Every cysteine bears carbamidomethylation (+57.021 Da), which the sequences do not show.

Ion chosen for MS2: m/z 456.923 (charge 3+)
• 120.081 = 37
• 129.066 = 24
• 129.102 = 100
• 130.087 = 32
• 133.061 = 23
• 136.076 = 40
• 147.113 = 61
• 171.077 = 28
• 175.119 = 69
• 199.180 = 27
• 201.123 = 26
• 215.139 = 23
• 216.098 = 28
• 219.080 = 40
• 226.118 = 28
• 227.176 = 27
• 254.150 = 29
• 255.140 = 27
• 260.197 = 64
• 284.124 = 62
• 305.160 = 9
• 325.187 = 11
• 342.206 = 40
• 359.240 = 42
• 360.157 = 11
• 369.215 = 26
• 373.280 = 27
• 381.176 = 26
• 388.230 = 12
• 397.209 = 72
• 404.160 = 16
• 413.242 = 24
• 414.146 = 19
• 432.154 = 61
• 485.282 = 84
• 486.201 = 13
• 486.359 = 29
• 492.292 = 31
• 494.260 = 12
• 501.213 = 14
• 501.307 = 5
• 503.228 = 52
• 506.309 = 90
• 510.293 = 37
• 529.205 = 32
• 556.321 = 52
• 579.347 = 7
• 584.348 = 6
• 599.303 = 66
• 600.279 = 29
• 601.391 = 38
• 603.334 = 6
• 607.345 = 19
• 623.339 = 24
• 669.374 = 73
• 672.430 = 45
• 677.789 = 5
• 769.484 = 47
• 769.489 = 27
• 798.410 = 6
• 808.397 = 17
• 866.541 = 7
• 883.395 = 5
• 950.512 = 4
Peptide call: VKDCPPADLIIK [high]
Molecular formula: C61H105N15O18S
Calculated monoisotopic mass: 1367.7483 Da
Matched intensity: 41%
Backbone bonds with an ion: 8 of 11
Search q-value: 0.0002
Species: Mus musculus
Measured neutral mass: 1367.747 Da
Residues whose order the peaks leave open: V1-C4
Identified fragments:
mz,ion
129.10,y1-H2O
397.21,int PADL
260.20,y2
284.12,int PAD
147.11,y1
503.23,b4
769.48,y7
672.43,y6
601.39,y5
510.29,int PADLI
130.09,y1-NH3
600.28,b5
486.36,y4
373.28,y3
381.18,int PPAD
413.24,int ADLI
607.35,int PPADLI
404.16,int KDC
501.21,int KDCP
486.20,b4-NH3
494.26,int PPADL
325.19,b3-H2O
866.54,y8
883.40,b8

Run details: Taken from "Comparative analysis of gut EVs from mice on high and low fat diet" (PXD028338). Sampled organism(s): Mus musculus. Sample details: material: small intestine-derived extracellular vesicles; treatment: high-fat diet; extract: ultracentrifugation and sucrose cushion EV pellet. Digestion was done with trypsin. What were the spectra measured on? Q Exactive HF.